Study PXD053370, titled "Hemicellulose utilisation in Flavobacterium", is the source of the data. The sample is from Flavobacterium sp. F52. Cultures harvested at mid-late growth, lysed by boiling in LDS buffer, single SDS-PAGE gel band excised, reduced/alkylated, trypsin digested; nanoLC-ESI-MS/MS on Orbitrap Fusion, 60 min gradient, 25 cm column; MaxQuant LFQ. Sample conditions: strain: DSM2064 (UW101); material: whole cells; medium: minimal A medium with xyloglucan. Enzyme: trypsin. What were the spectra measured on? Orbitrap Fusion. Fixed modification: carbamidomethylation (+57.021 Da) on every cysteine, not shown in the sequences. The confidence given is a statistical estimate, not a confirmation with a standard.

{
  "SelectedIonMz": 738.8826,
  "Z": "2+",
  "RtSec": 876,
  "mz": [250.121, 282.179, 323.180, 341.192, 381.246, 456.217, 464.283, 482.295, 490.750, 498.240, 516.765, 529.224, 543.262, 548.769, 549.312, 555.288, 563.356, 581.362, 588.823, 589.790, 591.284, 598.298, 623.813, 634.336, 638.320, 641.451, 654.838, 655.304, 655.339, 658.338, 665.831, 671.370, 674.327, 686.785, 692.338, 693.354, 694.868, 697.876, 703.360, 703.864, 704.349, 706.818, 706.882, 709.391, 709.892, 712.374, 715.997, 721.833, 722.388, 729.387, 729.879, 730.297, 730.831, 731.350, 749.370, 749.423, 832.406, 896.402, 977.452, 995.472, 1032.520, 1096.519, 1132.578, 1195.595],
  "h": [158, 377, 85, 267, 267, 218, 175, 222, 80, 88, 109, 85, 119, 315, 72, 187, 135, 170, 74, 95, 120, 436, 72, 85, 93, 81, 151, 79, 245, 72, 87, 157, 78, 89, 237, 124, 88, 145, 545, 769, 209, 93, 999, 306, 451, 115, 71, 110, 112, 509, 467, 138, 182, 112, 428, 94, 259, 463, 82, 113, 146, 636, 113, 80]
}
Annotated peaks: 341.192 is y3 +HGK; 456.217 is y4 +D; 555.288 is y5 +V; 692.338 is y6 +H; 749.370 is y7 +G; 896.402 is y8 +M(+15.99); 995.472 is y9 +V; 498.240 is y9²⁺; 1096.519 is y10 +T; 548.769 is y10²⁺; 1195.595 is y11 +V; 598.298 is y11²⁺; 654.838 is y12²⁺ +I; 703.360 is y13²⁺ +P; 282.179 is b3 +API; 381.246 is b4 +V; 482.295 is b5 +T; 581.362 is b6 +V; 665.831 is b13²⁺; 323.180 is y3-H2O; 674.327 is y6-H2O; 731.350 is y7-H2O; 832.406 is y8-CH4SO; 977.452 is y9-H2O; 1032.520 is y10-CH4SO; 516.765 is y10-CH4SO²⁺; 589.790 is y11-NH3²⁺; 671.370 is y13-CH4SO²⁺; 464.283 is b5-H2O; 563.356 is b6-H2O; 706.882 is precursor-CH4SO²⁺; 729.879 is precursor-H2O²⁺; 703.864 is y13²⁺ 13C
Call: APIVTVM(+15.99)GHVDHGK [very strong]
Modifications: oxidation on M7
Theoretical neutral mass: 1475.7555 Da
Mass error: -3.3 ppm
Bonds covered: 12 of 13
Residues whose order the peaks leave open: H12-G13